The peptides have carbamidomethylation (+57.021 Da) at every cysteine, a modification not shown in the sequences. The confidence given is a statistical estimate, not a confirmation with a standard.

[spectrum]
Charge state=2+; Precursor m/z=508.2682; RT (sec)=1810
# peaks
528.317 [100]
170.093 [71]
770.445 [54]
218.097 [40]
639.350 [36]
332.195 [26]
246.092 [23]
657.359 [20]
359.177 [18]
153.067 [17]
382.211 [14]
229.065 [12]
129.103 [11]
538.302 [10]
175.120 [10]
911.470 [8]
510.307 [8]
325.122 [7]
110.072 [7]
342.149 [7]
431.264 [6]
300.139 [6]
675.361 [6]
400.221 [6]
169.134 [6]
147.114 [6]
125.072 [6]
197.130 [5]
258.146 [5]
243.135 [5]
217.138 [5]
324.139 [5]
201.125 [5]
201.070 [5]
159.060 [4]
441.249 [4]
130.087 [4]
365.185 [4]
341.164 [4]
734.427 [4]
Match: NMLEPVGQK
Probability: 0.99
Close rivals: nothing close
Chemical formula: C43H74N12O14S
Monoisotopic mass: 1014.5168 Da
Protein: Phospholipase B1, membrane-associated (PLB1, Q6P1J6)
Location: 671-679
Measured neutral mass: 1014.522 Da
Peak annotations: [(129.103, "y(1)-H2O"), (130.087, "y(1)-NH3"), (147.114, "y(1)"), (169.134, "int. PV-CO"), (197.130, "int. PV"), (218.097, "a(2)"), (229.065, "b(2)-NH3"), (243.135, "int. LE"), (246.092, "b(2)"), (258.146, "y(2)-NH3"), (332.195, "y(3)"), (341.164, "b(3)-H2O"), (342.149, "b(3)-NH3"), (359.177, "b(3)"), (382.211, "int. PVGQ"), (431.264, "y(4)"), (528.317, "y(5)"), (639.350, "y(6)-H2O"), (657.359, "y(6)"), (770.445, "y(7)")]

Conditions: Organism: Homo sapiens. Ions fragmented via HCD.